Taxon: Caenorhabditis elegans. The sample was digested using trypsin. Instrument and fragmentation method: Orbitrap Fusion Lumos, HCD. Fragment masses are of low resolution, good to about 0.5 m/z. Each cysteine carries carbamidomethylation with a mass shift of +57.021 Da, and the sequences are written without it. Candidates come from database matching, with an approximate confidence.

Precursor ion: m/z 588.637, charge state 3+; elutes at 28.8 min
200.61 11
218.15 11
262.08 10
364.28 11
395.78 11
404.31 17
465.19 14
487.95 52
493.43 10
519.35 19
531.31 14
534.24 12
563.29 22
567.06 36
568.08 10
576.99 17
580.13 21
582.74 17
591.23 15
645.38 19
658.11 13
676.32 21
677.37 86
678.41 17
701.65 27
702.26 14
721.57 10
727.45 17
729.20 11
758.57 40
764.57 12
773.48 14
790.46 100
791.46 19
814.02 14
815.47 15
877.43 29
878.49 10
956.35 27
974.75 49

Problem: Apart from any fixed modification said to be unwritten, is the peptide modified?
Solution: None to report.

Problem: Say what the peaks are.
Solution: y2 +AK = 218.15, y3 +W = 404.31, y4 +D = 519.35, y6 +SA = 677.37, y8 +SI = 877.43, b5 = 563.29, b6 +L = 676.32, b7²⁺ or y7²⁺ = 395.78, y9²⁺ or b9²⁺ = 487.95, y7 or b7 = 790.46, parent-H2O³⁺ = 582.74, y6 M+1 = 678.41, y8 M+1 = 878.49

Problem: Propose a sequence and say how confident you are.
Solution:
1. AKTDFLNPSISADWAK: 99%